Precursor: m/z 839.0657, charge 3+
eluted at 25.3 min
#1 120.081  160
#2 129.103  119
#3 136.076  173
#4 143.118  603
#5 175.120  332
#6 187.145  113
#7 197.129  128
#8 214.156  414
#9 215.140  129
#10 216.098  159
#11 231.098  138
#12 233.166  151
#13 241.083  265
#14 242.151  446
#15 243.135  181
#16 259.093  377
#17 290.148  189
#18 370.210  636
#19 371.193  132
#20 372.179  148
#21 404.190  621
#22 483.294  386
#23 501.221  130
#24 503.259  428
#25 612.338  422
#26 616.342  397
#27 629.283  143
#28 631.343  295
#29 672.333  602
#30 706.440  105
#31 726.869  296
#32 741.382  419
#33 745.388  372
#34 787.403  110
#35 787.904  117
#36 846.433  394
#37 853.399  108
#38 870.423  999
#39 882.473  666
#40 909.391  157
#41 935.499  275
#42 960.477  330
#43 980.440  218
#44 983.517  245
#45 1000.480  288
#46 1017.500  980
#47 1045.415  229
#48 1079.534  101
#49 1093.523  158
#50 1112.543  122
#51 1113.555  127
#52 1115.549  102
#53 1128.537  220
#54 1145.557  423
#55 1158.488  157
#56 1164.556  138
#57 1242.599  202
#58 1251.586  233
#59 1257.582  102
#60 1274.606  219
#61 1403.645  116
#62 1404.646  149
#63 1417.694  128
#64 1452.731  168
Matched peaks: 143.118 (a1), 175.120 (y1), 214.156 (a2), 215.140 (LE-CO internal), 216.098 (NT internal), 231.098 (TE internal), 241.083 (EE-H2O internal), 242.151 (b2), 243.135 (LE internal), 259.093 (EE internal), 290.148 (y2), 370.210 (b3), 371.193 (QLE internal), 372.179 (LEE internal), 404.190 (y3), 483.294 (b4), 501.221 (LEEE internal), 503.259 (y4), 612.338 (b5), 616.342 (y5), 741.382 (b6), 745.388 (y6), 846.433 (y7), 853.399 (b7-NH3), 870.423 (b7), 960.477 (y8), 983.517 (b8), 1000.480 (y9-NH3), 1017.500 (y9), 1112.543 (b9), 1113.555 (b9 isotope), 1128.537 (y10-NH3), 1145.557 (y10), 1257.582 (y11-NH3), 1274.606 (y11), 1403.645 (y12), 1404.646 (y12 isotope)
Top candidate: (cam)-IAQLEEELEEEQGNTELVNDR (70%)
Observed mass: 2514.175 Da

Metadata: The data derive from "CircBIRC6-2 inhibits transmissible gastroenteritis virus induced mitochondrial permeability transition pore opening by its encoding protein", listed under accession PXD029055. This one is from Sus scrofa domesticus. Sample details: strain: IPEC-J2; material: cells; genotype: overexpression of Flag-BIRC6-236aa; treatment: TGEV infection; dose: 1 MOI; time: 12 h after infection; extract: anti-Flag immunoprecipitate. Protease: trypsin. Peptides were fragmented with HCD and the spectra were recorded on Orbitrap Fusion Lumos.